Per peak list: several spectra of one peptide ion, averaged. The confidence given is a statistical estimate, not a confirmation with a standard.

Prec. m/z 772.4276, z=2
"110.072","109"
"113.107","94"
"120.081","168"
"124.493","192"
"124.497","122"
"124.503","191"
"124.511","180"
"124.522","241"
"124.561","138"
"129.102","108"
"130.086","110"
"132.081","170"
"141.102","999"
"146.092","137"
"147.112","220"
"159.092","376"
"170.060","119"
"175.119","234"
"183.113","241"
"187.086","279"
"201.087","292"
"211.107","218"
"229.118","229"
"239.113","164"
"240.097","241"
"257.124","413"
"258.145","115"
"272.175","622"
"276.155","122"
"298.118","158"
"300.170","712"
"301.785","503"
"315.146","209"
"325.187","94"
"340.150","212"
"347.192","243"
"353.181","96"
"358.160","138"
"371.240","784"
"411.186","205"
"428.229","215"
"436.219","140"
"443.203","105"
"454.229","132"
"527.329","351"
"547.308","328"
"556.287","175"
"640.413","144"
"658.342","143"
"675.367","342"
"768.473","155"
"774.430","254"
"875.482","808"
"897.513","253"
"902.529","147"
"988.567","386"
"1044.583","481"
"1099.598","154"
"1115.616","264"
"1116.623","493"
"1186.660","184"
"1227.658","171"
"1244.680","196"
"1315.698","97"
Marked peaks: y1 = 147.112 | y2 = 276.155 | y3 = 347.192 | y5 = 547.308 | y6 = 675.367 | y7 = 774.430 | y8 = 875.482 | y9 = 988.567 | y10 = 1116.623 | y11 = 1244.680 | b2 = 300.170 | b3 = 428.229 | b4 = 556.287 | y1-H2O = 129.102 | y1-NH3 = 130.086 | y2-H2O = 258.145 | y6-NH3 = 658.342 | y10-NH3 = 1099.598 | y11-NH3 = 1227.658 | a2 = 272.175 | internal WQQ = 443.203 | immonium W = 159.092
Possible identities:
1. LWQQITVQSLAEK [0.99]
Molecular formula: C70H114N18O21; Calculated mass: 1542.8406 Da; Intensity explained: 39%; Protein match: Probable zinc protease PqqL (pqqL, P31828)

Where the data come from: The sample analysed here came from Escherichia coli. The experiment used HCD for fragmentation.